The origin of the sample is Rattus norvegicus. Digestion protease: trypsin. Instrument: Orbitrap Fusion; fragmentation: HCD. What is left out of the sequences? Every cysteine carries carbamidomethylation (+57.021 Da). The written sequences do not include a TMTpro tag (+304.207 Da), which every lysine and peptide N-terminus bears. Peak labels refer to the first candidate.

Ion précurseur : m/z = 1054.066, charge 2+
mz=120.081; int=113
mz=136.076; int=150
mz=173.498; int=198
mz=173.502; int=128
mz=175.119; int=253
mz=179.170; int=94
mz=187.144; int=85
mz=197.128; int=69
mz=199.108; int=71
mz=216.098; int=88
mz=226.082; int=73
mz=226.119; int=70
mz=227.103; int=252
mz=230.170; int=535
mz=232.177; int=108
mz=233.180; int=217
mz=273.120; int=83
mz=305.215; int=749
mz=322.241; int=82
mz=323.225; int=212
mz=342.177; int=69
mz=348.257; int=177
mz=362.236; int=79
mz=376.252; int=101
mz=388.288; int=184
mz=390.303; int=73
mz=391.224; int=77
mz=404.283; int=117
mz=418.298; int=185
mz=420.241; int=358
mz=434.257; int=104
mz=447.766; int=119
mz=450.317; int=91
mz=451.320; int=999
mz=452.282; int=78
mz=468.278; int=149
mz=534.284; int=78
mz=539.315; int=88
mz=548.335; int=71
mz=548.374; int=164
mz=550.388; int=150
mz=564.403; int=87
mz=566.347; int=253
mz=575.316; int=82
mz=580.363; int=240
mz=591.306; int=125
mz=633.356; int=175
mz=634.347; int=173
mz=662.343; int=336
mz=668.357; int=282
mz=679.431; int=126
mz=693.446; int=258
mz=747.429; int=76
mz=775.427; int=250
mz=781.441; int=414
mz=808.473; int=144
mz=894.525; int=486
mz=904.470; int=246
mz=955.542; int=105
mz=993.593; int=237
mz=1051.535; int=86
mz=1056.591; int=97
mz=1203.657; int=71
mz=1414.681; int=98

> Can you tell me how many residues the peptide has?
13 amino acid residues.

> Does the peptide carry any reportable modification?
No, none.

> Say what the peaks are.
451.320 y1+, 580.363 y2+, 693.446 y3+, 808.473 y4+, 955.542 y5+, 1056.591 y6+, 1203.657 y7+, 420.241 b1+, 534.284 b2+, 591.306 b3+, 662.343 b4+, 775.427 b5+, 904.470 b6+, 1051.535 b7+, 1414.681 b10+, 634.347 a4+, 747.429 a5+, 120.081 immonium F, 305.215 whole tag

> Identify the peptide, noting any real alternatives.
DNGAIEFTFDLEK [almost certain]

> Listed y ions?
y1, y2, y3, y4, y5, y6 and y7.